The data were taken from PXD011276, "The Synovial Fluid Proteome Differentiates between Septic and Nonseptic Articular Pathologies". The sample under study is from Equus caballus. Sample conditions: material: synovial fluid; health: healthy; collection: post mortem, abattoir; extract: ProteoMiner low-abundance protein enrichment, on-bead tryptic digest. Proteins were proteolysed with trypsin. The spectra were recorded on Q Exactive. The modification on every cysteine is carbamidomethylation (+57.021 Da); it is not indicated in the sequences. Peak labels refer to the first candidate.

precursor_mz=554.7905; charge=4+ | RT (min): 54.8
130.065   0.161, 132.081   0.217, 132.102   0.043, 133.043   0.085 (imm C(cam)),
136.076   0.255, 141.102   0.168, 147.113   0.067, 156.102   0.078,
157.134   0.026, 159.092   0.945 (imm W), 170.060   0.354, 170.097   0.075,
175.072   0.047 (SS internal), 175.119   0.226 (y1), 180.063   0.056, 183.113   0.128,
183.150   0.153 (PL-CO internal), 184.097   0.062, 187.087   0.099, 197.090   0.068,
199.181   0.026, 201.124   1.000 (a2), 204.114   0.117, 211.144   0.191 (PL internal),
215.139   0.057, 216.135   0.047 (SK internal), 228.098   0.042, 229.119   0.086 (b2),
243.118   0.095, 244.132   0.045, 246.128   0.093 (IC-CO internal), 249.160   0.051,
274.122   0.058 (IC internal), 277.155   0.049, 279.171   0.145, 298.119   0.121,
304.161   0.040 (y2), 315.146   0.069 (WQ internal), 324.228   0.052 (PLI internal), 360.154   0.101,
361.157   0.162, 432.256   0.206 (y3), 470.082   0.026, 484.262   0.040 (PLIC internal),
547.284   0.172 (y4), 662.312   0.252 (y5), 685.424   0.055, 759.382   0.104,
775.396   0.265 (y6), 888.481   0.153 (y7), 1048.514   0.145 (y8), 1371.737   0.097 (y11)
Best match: DLWQSSKPLICLLDDKER
Chance of being right: 99%
Theoretical neutral mass: 2215.1307 Da
Matched intensity: 59%
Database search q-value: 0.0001
Taxon: Equus caballus
Neutral mass: 2215.133 Da